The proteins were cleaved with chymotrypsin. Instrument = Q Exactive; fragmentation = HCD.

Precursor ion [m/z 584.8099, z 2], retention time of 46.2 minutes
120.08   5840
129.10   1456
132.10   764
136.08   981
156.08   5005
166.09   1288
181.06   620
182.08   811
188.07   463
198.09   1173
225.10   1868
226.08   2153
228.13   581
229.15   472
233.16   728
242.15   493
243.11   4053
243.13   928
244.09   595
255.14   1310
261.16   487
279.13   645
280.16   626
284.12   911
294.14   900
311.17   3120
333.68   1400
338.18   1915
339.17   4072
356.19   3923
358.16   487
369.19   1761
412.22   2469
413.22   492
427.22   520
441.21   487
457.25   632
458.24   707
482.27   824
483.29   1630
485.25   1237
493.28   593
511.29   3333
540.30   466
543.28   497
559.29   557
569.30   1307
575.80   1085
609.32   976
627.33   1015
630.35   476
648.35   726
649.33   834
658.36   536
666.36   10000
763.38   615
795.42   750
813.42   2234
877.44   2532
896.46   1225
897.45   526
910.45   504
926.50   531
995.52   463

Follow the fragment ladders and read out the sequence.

The precursor ion (m/z 584.8099, charge 2+) has a neutral mass of 1167.605 Da.

y ions: C-terminus first, starting mass water plus a proton (19.018):
y1 156.08: +137.06 = H
y2 255.14: +99.06 = V
y3 369.19: +114.05 = N
y4 482.27: +113.08 = L/I
y5 569.30: +87.03 = S
y6 666.36: +97.06 = P
y7 813.42: +147.06 = F
y8 926.50: +113.08 = L/I
From the final y ion to the whole peptide (MH+): 242.11 = a gap consistent with E + L/I, or N + Q

Start at 1.007 (a proton) and follow the b series from the N-terminus:
b2 243.11: +242.10 = a gap consistent with N + Q
b3 356.19: +113.08 = L/I

These singly charged ions give only part of the sequence: [242.10 Da]LFPSLNVH. Any L could be I.

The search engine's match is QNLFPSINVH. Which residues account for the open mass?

QN accounts for the 242.10 gap (calc. 242.102).
Total: 1167.604 Da calculated, 1167.605 Da from the precursor.

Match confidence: high
Peaks accounted for: y1 = 156.08; y2 = 255.14; y3 = 369.19; y4 = 482.27; y5 = 569.30; y6 = 666.36; y6++ = 333.68; y7 = 813.42; y8 = 926.50; b2 = 243.11; b3 = 356.19; y6-H2O = 648.35; y6-NH3 = 649.33; y7-H2O = 795.42; b2-H2O = 225.10; b2-NH3 = 226.08; b3-H2O = 338.18; b3-NH3 = 339.17; b4-H2O = 485.25; b8-H2O = 896.46; b8-NH3 = 897.45; b9-H2O = 995.52; p-H2O++ = 575.80; internal-NL = 228.13; internal-LF-CO = 233.16; internal-LF = 261.16; internal-PSIN = 412.22; internal-PSINV = 511.29; immonium F = 120.08